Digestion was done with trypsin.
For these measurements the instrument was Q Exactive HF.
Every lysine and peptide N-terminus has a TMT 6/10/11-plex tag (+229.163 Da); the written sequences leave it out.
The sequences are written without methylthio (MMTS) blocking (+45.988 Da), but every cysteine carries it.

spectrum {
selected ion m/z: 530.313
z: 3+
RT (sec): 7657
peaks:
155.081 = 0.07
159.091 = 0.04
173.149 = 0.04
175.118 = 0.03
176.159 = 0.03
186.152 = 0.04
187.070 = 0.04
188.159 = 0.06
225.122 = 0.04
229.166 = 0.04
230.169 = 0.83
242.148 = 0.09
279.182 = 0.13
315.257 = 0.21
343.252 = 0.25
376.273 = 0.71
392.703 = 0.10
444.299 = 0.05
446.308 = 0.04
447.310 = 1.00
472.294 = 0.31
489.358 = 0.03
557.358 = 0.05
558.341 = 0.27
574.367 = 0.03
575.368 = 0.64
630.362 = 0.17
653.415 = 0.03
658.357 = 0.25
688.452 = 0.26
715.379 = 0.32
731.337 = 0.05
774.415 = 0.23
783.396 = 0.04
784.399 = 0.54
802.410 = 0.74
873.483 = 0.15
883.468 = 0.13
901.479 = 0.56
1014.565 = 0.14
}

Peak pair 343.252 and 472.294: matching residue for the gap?
Gap 129.042: glutamate (E), residue mass 129.043.

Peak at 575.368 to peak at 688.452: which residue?
The interval measures 113.084 and matches leucine or isoleucine (L/I), residue mass 113.084.

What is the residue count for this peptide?
Length: 11 residues.

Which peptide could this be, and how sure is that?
{"IEGEGSVLQAK": "99%"}

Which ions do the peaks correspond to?
ion	m/z
y1	376.273
y2	447.310
y3	575.368
y4	688.452
b1	343.252
b2	472.294
b4	658.357
b5	715.379
b6	802.410
b7	901.479
b8	1014.565
y3-H2O	557.358
y3-NH3	558.341
b6-H2O	784.399
b7-H2O	883.468
a1	315.257
a2	444.299
a4	630.362
a6	774.415
a7	873.483
int EG	187.070
int LQ	242.148
cleaved tag	230.169